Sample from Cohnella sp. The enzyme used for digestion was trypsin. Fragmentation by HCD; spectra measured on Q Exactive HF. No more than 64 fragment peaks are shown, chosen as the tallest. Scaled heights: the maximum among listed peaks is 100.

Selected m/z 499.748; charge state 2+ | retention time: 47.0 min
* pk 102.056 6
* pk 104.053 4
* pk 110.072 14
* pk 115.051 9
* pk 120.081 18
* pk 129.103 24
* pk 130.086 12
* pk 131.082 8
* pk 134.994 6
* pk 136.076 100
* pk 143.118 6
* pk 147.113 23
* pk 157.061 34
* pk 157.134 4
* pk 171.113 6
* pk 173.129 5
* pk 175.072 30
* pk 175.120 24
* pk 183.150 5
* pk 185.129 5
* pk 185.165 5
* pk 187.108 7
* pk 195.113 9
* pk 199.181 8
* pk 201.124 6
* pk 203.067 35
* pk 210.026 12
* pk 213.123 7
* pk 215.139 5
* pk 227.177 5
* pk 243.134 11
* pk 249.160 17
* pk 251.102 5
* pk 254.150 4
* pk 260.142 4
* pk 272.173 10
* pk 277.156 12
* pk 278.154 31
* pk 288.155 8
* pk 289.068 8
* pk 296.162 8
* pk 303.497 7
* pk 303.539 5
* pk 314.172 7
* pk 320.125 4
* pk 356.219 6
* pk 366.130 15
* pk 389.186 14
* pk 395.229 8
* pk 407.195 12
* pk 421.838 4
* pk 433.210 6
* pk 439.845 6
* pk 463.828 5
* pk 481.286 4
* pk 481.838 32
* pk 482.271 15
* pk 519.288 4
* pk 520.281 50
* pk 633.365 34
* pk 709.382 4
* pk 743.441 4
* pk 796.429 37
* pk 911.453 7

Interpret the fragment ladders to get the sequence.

Precursor: m/z 499.748; charge: 2+; neutral mass: 997.481 Da.

Take water plus a proton (19.018) as the start and read the y series from the C-terminus:
y1 147.113: +128.095 = K
y2 278.154: +131.041 = M
y3 407.195: +129.041 = E
y4 520.281: +113.086 = L/I
y5 633.365: +113.084 = L/I
y6 796.429: +163.064 = Y
y7 911.453: +115.024 = D
Step from the last y ion to MH+: 87.04 = S

b series, reading in from the N-terminus, initial value a proton (1.007):
b2 203.067: +202.060 = perhaps A + M, or D + S (order unknown)
b3 366.130: +163.063 = Y

Sequence matched: SDYILEMK (theoretical mass 997.479 Da). The ladders do not distinguish L from I.

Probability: 99%
Annotation: y1 (147.113); y2 (278.154); y3 (407.195); y4 (520.281); y5 (633.365); y6 (796.429); y7 (911.453); b2 (203.067); b3 (366.130); y1-H2O (129.103); y1-NH3 (130.086); y2-H2O (260.142); y3-H2O (389.186); a2 (175.072); internal-IL-CO (199.181); internal-LE-CO (215.139); internal-IL (227.177); internal-LE (243.134); internal-YI-CO (249.160); internal-YI (277.156); internal-ILE (356.219); Imm-E (102.056); Imm-M (104.053); Imm-Y (136.076)